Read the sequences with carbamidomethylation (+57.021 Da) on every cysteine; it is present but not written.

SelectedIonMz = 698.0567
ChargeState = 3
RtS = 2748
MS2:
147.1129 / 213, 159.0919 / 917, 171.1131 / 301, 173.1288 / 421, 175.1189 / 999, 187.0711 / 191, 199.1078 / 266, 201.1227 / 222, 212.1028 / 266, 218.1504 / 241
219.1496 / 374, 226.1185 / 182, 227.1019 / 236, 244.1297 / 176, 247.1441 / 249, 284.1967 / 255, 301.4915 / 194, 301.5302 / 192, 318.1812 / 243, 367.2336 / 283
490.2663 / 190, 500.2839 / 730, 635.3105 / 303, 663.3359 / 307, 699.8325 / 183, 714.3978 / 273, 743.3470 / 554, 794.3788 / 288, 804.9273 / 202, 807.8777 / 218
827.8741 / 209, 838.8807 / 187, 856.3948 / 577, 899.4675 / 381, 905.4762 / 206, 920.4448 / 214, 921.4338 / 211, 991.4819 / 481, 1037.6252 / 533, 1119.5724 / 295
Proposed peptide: GLITVKDFVKAEQYPNAAK (0.99)
Modified residues: none; Calculated monoisotopic mass: 2091.1364 Da; Backbone bonds with an ion: 10 of 18; Protein: Inosine-5'-monophosphate dehydrogenase (guaB, A0ABY6IA49); Taxon: Streptomyces peucetius; Observed mass: 2091.148 Da
Identified fragments:
500.28 → y5
991.48 → y9
663.34 → y6
171.11 → b2
1119.57 → y10
367.23 → b4-H2O
284.20 → b3
218.15 → y2
201.12 → y2-NH3
920.44 → y8
147.11 → y1
804.93 → y14^2
490.27 → int(VKDF)

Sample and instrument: Biological source: Streptomyces peucetius subsp. caesius. Cleaved with trypsin. Note that the data were acquired on Q Exactive HF with HCD fragmentation.